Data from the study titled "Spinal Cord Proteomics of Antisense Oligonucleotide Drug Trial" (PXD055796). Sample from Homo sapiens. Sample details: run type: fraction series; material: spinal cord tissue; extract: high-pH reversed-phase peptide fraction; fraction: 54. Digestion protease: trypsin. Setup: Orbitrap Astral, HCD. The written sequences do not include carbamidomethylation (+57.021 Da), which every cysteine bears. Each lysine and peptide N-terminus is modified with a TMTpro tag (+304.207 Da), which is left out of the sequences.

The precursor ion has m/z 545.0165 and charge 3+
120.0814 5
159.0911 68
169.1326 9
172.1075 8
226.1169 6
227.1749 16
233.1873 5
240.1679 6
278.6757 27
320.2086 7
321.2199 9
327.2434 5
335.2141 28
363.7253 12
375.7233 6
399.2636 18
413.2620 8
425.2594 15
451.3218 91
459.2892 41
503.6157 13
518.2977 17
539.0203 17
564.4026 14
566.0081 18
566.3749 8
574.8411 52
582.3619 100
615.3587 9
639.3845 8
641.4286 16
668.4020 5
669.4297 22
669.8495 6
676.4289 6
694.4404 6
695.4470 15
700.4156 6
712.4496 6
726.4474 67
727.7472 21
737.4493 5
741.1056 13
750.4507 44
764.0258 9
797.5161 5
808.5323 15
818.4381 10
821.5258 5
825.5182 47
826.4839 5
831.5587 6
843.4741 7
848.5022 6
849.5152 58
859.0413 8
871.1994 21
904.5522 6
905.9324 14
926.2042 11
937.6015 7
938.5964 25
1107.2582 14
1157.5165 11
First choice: PGPIGVLLMK (99%)
Formula: C64[13C]14H135N13[15N]4O17S
Theoretical neutral mass: 1632.0294 Da
Bonds covered: 7 of 9
Protein: Tight junction protein 2 (TJP2, Q9UDY2)
Protein positions: 303-312
Taxon: Homo sapiens
Measured neutral mass: 1632.028 Da
Residues the ladder does not order: P1-G2, P3-I4
Explained peaks: 451.3218 y1, 459.2892 b2, 539.0203 precursor-H2O^3, 582.3619 y2, 641.4286 a4, 669.4297 b4, 695.4470 y3, 726.4474 b5, 808.5323 y4, 825.5182 b6, 938.5964 b7